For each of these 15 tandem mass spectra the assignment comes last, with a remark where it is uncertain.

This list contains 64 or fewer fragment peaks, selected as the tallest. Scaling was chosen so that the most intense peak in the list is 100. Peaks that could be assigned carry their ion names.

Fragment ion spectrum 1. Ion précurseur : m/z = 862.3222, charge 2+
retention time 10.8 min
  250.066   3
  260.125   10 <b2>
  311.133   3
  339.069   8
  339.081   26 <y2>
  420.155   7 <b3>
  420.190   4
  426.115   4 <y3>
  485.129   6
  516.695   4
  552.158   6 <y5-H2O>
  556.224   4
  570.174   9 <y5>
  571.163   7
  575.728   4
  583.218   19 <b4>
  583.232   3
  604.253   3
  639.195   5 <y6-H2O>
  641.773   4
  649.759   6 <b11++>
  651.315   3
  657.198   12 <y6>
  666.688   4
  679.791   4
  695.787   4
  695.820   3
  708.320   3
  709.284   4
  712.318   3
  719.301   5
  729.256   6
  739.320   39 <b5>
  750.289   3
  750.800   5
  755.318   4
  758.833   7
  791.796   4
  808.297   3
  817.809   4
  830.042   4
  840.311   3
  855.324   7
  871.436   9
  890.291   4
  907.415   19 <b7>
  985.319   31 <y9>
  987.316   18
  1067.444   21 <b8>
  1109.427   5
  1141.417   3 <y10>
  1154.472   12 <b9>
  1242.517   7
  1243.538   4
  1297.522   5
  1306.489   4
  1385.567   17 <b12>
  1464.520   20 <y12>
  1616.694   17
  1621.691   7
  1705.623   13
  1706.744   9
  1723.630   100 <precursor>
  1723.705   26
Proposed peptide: (+57.02)-TTC(+57.02)YRPAC(+57.02)SSGSC(+57.02)C(+57.02) [0.75]

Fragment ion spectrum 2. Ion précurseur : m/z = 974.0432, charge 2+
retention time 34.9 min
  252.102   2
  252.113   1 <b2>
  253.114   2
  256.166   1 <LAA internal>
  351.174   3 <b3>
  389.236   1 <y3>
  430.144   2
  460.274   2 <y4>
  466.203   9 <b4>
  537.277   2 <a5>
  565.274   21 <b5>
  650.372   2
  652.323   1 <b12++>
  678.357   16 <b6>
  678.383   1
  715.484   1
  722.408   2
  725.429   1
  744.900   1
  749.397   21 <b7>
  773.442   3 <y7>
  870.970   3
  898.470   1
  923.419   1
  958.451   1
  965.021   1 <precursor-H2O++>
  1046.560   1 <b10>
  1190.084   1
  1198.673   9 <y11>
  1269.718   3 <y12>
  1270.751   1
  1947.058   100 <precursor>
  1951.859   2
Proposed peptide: (+57.02)-GHVDVLAPTVQELAALEK [0.50]; else GH(+57.02)VDVLAPTVQELAALEK [0.20]

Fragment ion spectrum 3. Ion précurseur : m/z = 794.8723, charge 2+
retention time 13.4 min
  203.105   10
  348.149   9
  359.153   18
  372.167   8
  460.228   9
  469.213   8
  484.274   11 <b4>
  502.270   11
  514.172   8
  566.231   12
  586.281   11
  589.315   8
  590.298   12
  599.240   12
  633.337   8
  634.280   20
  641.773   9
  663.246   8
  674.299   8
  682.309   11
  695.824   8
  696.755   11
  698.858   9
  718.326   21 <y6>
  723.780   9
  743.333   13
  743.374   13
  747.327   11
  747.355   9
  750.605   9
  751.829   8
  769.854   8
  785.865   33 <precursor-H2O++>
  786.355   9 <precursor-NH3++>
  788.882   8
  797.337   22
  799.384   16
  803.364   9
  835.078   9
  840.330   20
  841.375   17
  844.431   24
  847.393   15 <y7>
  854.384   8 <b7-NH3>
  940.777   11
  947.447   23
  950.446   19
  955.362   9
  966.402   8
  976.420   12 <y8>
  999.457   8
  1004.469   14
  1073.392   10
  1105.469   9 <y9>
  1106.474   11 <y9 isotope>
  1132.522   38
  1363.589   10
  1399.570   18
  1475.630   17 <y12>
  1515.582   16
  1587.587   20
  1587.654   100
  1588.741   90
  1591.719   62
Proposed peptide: ILEQEEEEE(+57.02)QAGK [0.15]; else ILEQEEEE(+57.02)EQAGK [0.15]

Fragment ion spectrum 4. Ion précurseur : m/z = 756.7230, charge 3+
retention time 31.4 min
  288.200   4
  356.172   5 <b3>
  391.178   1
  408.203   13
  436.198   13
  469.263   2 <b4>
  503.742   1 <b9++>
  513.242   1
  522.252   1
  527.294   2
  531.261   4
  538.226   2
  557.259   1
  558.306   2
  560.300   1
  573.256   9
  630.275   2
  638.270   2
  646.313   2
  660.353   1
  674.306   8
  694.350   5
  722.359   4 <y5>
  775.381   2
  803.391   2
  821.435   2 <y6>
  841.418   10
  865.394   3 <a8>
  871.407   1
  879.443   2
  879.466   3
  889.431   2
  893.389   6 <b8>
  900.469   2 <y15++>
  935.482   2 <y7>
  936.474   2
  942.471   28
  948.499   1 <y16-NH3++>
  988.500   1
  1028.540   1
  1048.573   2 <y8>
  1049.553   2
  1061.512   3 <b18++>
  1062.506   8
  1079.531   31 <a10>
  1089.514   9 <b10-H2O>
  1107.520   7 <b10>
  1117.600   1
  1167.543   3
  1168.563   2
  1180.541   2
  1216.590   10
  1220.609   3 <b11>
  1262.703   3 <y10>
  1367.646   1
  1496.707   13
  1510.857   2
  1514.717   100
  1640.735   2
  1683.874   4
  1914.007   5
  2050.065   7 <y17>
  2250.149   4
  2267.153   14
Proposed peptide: FAHIDGDHLTLLNVYH(+57.02)AFK [0.35]

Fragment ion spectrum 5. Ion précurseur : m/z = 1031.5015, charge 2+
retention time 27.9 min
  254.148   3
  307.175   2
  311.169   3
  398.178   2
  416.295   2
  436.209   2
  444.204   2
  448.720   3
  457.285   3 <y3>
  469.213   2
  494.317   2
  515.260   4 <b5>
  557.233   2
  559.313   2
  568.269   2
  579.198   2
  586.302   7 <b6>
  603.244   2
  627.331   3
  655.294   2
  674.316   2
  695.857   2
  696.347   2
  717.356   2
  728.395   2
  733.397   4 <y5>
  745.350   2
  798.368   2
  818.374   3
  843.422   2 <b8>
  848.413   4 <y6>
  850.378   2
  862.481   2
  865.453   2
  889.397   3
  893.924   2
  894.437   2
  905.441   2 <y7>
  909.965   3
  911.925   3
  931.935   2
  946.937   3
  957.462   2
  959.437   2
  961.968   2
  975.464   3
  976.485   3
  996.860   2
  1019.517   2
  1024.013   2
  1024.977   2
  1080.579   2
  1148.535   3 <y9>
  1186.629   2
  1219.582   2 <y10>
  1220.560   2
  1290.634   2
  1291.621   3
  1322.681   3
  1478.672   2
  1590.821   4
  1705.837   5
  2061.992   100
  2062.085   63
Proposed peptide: VAAWSAWAADQGDFEK(+57.02)PR [0.35]

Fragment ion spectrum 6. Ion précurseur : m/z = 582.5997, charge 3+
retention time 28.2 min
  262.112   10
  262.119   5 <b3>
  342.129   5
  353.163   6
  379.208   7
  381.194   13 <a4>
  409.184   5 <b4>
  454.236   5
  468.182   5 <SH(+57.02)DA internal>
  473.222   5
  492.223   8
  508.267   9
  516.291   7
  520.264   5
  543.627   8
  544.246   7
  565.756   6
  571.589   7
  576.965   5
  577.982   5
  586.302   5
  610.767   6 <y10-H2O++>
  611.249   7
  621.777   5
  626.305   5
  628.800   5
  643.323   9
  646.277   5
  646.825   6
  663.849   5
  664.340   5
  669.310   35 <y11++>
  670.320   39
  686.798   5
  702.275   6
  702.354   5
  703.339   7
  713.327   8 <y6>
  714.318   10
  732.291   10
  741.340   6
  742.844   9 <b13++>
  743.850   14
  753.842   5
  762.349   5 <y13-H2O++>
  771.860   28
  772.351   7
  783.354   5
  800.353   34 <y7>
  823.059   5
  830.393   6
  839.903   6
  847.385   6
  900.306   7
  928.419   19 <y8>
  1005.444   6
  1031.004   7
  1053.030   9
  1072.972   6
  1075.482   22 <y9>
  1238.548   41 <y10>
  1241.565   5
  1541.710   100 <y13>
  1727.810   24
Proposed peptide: GFGFVYFQSH(+57.02)DAADK [0.45]; else GFGFVYFQSHDAAD(+57.02)K [0.10]; else GFGFVYFQSHD(+57.02)AADK [0.10]

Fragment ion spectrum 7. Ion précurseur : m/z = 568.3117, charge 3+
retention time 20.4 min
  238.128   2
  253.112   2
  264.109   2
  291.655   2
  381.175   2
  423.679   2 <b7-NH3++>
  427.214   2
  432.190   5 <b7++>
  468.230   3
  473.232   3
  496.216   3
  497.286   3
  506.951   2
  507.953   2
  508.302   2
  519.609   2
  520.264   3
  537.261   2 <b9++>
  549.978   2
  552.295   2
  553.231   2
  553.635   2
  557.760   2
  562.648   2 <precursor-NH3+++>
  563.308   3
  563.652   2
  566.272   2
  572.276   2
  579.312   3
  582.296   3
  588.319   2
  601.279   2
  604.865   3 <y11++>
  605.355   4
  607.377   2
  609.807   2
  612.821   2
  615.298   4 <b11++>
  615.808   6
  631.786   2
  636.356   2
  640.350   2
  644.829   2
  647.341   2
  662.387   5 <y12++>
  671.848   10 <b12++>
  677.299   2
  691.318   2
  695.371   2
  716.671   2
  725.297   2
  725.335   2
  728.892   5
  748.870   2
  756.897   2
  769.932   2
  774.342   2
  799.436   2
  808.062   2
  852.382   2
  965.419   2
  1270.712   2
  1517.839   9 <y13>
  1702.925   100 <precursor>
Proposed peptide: GQH(+57.02)DPDRPIGVLLTK [0.65]; else (+57.02)-GQHDPDRPIGVLLTK [0.05]

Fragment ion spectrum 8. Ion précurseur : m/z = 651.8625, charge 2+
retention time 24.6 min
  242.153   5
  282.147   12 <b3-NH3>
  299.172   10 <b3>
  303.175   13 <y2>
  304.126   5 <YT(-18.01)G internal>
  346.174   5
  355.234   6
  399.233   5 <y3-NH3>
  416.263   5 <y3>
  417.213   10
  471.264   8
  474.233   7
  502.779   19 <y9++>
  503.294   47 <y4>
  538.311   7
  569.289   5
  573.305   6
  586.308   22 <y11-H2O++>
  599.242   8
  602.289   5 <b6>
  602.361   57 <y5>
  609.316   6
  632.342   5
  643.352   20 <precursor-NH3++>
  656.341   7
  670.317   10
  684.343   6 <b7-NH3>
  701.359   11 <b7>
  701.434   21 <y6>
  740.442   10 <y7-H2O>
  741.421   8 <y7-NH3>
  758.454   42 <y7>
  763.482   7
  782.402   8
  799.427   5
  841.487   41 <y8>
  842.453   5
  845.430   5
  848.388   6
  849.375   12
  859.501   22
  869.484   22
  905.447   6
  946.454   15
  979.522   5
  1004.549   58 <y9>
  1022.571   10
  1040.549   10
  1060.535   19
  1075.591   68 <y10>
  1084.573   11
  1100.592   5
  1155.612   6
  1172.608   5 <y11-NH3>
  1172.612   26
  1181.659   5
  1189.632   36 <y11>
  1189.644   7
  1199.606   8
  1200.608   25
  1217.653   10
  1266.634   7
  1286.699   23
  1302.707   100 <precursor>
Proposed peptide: LNAYT(-18.01)GVVSLQR [0.90]
Precursor mass error: +1.0 ppm; Protein: Fibulin-2 (Fbln2, P37889); Position in protein: 1172-1183; Residues whose order the peaks leave open: Q11-R12

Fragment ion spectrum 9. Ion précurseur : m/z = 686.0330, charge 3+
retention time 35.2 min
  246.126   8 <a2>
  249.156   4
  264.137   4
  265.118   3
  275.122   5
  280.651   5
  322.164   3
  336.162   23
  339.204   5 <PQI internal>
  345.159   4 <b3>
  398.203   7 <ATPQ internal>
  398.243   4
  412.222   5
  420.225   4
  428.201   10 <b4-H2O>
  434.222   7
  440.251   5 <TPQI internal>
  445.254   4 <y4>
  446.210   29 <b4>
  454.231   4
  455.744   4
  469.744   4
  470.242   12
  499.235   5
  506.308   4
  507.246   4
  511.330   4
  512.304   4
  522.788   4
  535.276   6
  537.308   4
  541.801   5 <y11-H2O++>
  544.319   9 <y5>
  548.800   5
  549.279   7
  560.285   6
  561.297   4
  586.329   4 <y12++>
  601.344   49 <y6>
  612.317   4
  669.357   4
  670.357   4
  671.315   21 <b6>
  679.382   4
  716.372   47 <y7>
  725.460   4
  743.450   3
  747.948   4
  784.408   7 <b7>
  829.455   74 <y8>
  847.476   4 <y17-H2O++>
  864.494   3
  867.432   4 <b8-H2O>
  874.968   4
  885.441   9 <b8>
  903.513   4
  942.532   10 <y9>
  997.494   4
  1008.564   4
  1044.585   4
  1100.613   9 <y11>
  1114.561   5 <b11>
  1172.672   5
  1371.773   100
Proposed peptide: (+43.01)-MVATPQITAGTILDGVNVGR [0.85]
Precursor mass error: -0.5 ppm; Protein: Supervillin (Svil, Q8K4L3); Position in protein: 1671-1690; Residues whose order the peaks leave open: M1-A3, P5-Q6, G10-T11, N17-R20

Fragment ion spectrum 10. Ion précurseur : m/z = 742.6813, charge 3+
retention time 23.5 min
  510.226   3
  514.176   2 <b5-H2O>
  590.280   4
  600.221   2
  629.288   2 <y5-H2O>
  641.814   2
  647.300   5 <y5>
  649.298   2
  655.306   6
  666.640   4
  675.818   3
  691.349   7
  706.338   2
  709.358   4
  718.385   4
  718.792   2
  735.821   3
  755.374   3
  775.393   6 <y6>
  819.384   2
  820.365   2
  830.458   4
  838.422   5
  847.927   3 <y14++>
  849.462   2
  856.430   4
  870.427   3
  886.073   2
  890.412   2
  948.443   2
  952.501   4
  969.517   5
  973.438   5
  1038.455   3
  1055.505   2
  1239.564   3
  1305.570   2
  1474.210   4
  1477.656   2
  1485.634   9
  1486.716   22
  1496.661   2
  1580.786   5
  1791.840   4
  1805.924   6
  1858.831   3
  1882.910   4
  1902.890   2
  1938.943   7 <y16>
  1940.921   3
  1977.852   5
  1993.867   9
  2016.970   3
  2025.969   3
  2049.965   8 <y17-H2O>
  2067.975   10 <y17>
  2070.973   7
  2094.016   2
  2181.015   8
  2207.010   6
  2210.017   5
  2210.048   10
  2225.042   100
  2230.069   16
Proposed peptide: GTEDELDKYSEALKDAQE(+57.02)K [0.15]; else GTEDELDKYSEALKD(+57.02)AQEK [0.10]; else GTEDELDKYSEALK(+57.02)DAQEK [0.05]

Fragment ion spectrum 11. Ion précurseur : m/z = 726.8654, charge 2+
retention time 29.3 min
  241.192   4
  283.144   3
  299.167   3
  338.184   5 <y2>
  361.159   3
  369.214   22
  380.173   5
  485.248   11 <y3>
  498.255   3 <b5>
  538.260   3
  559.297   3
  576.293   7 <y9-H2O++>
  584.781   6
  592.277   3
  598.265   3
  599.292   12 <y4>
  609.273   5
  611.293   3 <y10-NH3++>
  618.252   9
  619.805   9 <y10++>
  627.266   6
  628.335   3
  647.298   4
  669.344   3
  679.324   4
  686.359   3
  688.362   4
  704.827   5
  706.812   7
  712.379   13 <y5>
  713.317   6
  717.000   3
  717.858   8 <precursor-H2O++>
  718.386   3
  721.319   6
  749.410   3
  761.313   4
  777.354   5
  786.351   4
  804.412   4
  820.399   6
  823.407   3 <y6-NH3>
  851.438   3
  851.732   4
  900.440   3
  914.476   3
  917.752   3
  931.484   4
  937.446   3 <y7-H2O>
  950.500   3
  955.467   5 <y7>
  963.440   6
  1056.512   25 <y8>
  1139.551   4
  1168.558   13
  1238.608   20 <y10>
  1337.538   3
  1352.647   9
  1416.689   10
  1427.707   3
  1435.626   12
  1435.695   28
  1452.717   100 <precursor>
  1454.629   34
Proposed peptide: VDS(-18.01)LTDQINFYR [0.85]
Precursor mass error: +8.1 ppm; Protein: Keratin, type II cytoskeletal 75 (Krt75, Q8BGZ7); Position in protein: 275-286; Residues whose order the peaks leave open: V1-D2, S3-L4, D6-Q7, Y11-R12

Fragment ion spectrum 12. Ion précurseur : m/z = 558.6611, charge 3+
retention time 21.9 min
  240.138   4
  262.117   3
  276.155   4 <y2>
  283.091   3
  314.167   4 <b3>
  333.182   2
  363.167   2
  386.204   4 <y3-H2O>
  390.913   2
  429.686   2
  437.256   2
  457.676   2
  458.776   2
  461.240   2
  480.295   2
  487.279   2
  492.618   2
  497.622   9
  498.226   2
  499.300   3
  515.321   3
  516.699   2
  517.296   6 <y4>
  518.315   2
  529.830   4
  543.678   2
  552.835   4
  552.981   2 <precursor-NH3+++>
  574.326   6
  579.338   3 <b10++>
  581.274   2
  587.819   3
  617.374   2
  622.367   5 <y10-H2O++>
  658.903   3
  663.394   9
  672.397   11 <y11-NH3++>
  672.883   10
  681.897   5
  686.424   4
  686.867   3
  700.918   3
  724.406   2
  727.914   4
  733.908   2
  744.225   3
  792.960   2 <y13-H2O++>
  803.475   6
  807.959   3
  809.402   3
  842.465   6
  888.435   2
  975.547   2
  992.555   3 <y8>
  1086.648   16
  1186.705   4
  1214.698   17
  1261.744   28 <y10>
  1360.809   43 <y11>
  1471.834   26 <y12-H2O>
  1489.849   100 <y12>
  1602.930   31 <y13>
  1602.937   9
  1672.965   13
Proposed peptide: ALEVIRPAH(+57.02)ILQEK [0.50]

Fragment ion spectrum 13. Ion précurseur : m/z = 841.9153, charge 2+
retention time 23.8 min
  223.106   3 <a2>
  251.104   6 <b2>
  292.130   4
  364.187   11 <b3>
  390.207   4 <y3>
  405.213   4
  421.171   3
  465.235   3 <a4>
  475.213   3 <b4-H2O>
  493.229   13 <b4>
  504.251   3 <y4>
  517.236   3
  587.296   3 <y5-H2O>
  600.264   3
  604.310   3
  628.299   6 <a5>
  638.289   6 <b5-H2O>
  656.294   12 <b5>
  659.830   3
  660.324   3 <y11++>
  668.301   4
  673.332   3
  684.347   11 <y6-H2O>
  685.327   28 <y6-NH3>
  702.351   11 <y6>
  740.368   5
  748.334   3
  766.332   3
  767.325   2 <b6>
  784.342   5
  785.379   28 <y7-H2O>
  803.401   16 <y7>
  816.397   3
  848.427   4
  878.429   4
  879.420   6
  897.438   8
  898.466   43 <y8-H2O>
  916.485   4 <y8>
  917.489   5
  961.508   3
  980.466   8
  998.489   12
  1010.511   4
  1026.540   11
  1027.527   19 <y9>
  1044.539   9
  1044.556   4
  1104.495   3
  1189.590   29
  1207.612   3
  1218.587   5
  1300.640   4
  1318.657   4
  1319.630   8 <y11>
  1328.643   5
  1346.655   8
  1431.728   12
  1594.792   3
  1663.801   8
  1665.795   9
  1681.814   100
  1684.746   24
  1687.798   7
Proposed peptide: SYIEYQ(-17.03)LTPTNTNR [0.55]; else SYIEYQLTPTN(-17.03)TNR [0.10]

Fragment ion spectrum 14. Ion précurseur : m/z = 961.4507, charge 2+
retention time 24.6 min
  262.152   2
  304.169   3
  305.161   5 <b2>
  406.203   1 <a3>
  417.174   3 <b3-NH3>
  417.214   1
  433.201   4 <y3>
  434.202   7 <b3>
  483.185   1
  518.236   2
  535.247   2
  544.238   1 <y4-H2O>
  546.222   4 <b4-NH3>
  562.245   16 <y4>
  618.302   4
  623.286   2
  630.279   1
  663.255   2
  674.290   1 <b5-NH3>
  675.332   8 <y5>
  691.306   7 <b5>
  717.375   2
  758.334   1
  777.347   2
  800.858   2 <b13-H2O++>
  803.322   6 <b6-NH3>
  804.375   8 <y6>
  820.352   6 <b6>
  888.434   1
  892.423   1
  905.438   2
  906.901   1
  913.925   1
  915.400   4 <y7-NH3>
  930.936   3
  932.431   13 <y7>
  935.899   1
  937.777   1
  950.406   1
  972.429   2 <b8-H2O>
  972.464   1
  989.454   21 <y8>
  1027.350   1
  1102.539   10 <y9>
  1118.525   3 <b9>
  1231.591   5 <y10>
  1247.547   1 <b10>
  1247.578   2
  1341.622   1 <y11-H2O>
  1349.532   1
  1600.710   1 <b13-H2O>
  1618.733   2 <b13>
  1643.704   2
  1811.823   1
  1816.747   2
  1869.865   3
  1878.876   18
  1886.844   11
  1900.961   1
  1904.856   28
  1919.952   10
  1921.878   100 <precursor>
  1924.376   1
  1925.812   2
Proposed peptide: FR(+0.98)EEQELGQELEEER [0.90]
Precursor mass error: +8.7 ppm; Protein: Trichohyalin (Tchh, A0A0B4J1F9); Position in protein: 1302-1316; Residues whose order the peaks leave open: F1-R2, E4-Q5, E14-R15

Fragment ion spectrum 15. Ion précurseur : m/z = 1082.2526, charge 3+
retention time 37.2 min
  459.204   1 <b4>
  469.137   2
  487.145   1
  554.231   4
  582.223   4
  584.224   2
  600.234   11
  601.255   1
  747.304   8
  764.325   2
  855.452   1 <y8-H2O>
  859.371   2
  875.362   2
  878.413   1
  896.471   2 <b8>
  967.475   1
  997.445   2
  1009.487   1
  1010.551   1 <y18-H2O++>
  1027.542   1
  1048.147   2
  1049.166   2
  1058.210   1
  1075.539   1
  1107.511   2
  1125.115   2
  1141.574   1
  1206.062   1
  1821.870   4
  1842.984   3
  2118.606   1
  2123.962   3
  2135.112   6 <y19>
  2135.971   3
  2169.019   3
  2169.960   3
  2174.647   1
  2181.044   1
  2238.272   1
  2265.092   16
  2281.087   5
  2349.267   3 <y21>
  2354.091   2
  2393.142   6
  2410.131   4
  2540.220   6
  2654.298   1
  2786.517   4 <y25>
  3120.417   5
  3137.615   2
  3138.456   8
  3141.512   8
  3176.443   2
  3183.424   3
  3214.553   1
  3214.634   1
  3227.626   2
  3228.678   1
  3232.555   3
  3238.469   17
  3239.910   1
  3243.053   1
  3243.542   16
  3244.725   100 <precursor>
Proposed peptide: TDELPQLVTLPH(+57.02)PNLHGPEILDVPSTVQK [0.15]; else TDELPQLVTLPHPNLH(+57.02)GPEILDVPSTVQK [0.15]; else TDELPQLVTLPHPNLHGPE(+57.02)ILDVPSTVQK [0.05]

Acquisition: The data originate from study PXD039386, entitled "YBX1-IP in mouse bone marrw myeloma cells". The biological material was derived from Mus musculus. Proteins interacting with YBX1 were immunoprecipitated from total lysate of mouse bone marrow myeloma cells using a YBX1 antibody and identified by mass spectrometry. Conditions of this sample: material: bone marrow myeloma cells; treatment: immunoprecipitation with anti-YBX1 antibody; extract: YBX1 immunoprecipitate, in-gel trypsin digest. The protease used was trypsin. Run on Q Exactive HF, fragmented with CID.